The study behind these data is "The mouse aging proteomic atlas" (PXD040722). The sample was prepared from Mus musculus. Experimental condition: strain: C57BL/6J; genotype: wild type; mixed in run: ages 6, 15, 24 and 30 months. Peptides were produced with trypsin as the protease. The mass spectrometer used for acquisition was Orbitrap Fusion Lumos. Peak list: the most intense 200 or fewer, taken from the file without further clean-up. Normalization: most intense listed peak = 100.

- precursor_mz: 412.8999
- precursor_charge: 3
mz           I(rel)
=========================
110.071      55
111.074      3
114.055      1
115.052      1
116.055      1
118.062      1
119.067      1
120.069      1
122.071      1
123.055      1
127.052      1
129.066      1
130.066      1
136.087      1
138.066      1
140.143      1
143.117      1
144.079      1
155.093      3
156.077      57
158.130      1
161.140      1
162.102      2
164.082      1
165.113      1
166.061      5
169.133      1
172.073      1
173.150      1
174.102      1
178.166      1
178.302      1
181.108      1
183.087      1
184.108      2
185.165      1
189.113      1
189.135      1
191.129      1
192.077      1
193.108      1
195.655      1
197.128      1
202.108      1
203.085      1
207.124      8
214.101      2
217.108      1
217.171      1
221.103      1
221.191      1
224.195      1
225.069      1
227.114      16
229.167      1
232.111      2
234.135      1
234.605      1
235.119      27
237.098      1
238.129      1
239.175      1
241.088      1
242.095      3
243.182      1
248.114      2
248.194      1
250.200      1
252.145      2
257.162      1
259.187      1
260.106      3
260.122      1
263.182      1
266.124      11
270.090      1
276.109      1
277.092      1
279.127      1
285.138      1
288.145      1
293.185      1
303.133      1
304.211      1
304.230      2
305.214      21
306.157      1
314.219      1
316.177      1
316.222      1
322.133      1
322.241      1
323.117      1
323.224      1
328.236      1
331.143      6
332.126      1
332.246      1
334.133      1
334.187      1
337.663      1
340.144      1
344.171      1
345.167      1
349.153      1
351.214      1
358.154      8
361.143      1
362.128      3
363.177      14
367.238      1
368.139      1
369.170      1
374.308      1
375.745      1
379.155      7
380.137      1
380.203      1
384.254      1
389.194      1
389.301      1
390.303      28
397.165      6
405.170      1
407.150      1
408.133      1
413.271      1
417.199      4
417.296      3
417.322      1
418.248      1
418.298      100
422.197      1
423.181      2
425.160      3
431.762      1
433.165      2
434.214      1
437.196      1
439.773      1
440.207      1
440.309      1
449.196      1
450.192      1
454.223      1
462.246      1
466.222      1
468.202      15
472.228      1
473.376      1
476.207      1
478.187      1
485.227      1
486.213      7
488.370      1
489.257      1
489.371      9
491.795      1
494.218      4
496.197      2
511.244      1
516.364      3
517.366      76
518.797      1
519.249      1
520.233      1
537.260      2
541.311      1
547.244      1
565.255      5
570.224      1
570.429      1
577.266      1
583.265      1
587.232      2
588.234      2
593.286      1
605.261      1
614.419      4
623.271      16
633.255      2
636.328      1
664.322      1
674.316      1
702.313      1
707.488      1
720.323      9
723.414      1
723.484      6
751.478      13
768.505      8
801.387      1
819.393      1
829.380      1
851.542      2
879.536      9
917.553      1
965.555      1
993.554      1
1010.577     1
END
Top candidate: [TMTpro]-LVPHQMAH - near certain, 99%
PTMs: a TMTpro tag on the N-terminus
Formula: C49[13C]7H90N14[15N]2O13S
Error: +0.7 ppm
Share of listed intensity explained: 81%
Order taken from the database: none
Interpreted peaks:
H immonium 110.07
H immonium M+1 111.07
y1-H2O 138.07
y1 156.08
internal VP-CO 169.13
internal VP 197.13
internal MA 203.09
internal PH-CO 207.12
y2 227.11
internal QM-CO 232.11
internal PH 235.12
internal HQ-CO 238.13
internal QM 260.11
internal HQ 266.12
whole tag 305.21
internal QMA 331.14
internal VPH 334.19
y3-H2O 340.14
y3 358.15
internal PHQ 363.18
b4-H2O^2+ 367.24
a1 390.30
internal HQM 397.17
b1 418.30
b5-NH3^2+ 431.76
internal VPHQ 462.25
y4-H2O 468.20
y4 486.21
a2 489.37
internal PHQM 494.22
b2 517.37
b7^2+ 541.31
internal PHQMA 565.26
b3 614.42
y5 623.27
y6 720.32
a4 723.48
b4 751.48
y7 819.39
a5 851.54
b5 879.54
b6-NH3 993.55
b6 1010.58